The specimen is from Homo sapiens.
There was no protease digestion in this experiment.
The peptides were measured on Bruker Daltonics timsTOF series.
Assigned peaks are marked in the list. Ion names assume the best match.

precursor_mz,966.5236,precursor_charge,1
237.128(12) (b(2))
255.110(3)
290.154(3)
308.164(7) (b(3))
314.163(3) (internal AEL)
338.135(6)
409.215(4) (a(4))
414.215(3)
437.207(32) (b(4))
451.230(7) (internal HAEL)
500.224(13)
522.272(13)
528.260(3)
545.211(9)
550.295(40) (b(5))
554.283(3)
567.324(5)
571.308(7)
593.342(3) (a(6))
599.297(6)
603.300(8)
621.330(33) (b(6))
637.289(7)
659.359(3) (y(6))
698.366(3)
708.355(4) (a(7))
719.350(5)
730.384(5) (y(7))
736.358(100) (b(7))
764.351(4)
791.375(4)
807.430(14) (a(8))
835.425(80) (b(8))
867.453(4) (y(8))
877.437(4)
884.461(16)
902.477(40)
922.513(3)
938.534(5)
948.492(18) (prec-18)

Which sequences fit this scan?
{"VHAELADVL": "99%"}

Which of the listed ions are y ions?
y6, y7 and y8.

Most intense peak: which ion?
Ion b(7) is the peak at m/z 736.358: the first 7 residues (VHAELAD), charge 1+.

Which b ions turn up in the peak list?
b2, b3, b4, b5, b6, b7 and b8.